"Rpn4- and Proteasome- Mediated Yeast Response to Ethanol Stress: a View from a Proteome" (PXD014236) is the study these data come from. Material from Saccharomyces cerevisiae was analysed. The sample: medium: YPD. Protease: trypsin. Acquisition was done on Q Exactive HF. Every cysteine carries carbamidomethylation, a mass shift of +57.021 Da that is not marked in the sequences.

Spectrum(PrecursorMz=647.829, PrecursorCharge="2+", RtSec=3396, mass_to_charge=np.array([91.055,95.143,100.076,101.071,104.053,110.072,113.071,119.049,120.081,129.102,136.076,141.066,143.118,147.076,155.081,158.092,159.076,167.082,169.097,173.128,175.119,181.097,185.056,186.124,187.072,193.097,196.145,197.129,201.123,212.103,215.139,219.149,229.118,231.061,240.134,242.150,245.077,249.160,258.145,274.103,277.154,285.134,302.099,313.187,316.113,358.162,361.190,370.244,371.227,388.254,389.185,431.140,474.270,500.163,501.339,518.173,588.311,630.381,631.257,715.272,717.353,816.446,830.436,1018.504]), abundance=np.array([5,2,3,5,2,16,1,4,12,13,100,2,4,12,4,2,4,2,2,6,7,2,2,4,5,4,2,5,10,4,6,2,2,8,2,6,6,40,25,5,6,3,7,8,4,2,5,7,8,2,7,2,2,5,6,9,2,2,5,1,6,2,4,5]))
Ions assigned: Y immonium (136.076) | a2 (249.160) | y1-H2O (129.102) | y3-NH3 (371.227) | y3-H2O (370.244) | int. DAD (302.099) | b2 (277.154) | y4 (501.339) | y9 (1018.504) | Q immonium (101.071) | int. SDA (274.103) | int. ADE (316.113) | int. DADE (431.140) | y3 (388.254) | y5 (630.381) | y7 (816.446) | int. DEI (358.162)
Peptide matches:
1) YLSDADEIQIK - leaning, 80%
2) anything else - doubtful, 20%
Measured neutral mass: 1293.643 Da